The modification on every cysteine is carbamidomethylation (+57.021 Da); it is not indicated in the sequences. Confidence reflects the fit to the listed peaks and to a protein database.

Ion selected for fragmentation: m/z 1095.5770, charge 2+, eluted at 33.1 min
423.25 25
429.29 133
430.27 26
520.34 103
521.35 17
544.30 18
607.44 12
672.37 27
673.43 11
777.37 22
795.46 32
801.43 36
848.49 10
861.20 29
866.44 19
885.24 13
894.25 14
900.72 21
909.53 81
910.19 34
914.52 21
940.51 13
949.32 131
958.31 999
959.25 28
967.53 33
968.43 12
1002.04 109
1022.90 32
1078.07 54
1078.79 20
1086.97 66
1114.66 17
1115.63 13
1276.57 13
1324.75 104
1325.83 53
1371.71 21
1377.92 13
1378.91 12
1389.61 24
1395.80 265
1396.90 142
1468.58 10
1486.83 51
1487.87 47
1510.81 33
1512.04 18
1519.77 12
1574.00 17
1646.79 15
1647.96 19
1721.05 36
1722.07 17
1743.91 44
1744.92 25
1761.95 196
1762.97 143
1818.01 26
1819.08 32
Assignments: {"429.29": "y(4)", "544.30": "y(5)", "672.37": "y(6)", "801.43": "y(7)", "914.52": "y(8)", "1324.75": "y(12)", "1395.80": "y(13)", "1510.81": "y(14)", "1721.05": "y(16)", "861.20": "y(16)²⁺", "1818.01": "y(17)", "909.53": "y(17)²⁺", "958.31": "y(18)²⁺", "1002.04": "y(19)²⁺", "795.46": "b(8)", "866.44": "b(9)", "1761.95": "b(17)", "900.72": "y(17)-H2O²⁺", "949.32": "y(18)-H2O²⁺", "777.37": "b(8)-H2O", "1371.71": "b(14)-H2O", "1743.91": "b(17)-H2O", "430.27": "y(4)+i", "673.43": "y(6)+i", "1325.83": "y(12)+i", "1396.90": "y(13)+i", "1722.07": "y(16)+i", "1762.97": "b(17)+i", "1819.08": "y(17)+i"}
Assignment: GMSPPPLDAPLSIIEKDPNAK - 0.99
Modified residues: none; Chemical formula: C97H160N24O31S; Theoretical neutral mass: 2189.1402 Da; Precursor error: -0.3 ppm; Cleavages seen: 12 of 20; Taxon: Arabidopsis thaliana; Observed mass: 2189.139 Da; Stretches of unproven order: G1-M2, P6-L7, P10-I13, P18-K21

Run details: Source species: Arabidopsis thaliana. Protease used: trypsin. Recorded with CID fragmentation (instrument: LTQ Orbitrap). Fragment tolerance: 0.5 m/z.